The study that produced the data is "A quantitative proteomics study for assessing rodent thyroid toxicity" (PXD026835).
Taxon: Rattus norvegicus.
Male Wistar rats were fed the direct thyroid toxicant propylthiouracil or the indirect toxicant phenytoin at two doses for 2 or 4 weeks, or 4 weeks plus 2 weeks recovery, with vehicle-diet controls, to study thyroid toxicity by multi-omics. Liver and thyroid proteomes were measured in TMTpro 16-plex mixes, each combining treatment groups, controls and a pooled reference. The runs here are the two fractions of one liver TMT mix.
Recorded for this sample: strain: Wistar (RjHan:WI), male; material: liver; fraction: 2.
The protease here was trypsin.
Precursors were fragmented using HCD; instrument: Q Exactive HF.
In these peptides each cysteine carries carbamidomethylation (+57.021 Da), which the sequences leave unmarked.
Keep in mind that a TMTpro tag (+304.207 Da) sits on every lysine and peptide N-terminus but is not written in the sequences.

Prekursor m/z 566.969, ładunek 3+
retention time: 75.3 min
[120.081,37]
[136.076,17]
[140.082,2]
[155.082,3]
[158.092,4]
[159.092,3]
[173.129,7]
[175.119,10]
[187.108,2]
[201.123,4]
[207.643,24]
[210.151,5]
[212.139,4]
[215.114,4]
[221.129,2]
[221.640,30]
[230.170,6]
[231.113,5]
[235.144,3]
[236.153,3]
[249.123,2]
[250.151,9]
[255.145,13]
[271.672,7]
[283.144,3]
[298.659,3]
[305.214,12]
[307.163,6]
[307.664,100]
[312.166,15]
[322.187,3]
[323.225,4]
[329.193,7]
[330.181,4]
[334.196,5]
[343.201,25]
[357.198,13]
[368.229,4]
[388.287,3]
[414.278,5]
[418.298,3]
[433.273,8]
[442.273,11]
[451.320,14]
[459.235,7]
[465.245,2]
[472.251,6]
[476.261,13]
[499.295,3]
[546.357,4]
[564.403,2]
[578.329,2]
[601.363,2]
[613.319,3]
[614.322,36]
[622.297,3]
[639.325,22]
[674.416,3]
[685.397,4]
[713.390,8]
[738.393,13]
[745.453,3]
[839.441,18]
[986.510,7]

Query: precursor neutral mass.
(m/z − 1.00728) × 3 = 1697.885 Da.

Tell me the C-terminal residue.
Arginine (R).

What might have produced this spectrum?
HGDVFTVYFGPR (99%)

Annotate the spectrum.
y1	175.119
y3	329.193
y4	476.261
y5	639.325
y6	738.393
y7	839.441
y8	986.510
b1	442.273
b1++	221.640
b2	499.295
b2++	250.151
b3	614.322
b3++	307.664
b4	713.390
b4++	357.198
y1-NH3	158.092
y2-NH3	255.145
y3-NH3	312.166
y4-NH3	459.235
y5-NH3	622.297
b3-H2O++	298.659
b6-H2O++	472.251
a1	414.278
a4	685.397
internal GP	155.082
internal TV-CO	173.129
internal TV	201.123
internal FT-CO	221.129
internal FT-H2O	231.113
internal FT	249.123
immonium F	120.081
immonium Y	136.076
whole tag	305.214

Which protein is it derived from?
Cytochrome P450 2B3 (Cyp2b3, P13107), residues 62 to 73.

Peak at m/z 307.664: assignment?
The ion b3++ gives the peak at m/z 307.664; it corresponds to the first 3 residues (HGD), charge 2+.

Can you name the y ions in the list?
y1, y3, y4, y5, y6, y7 and y8.

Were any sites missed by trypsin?
No site was missed.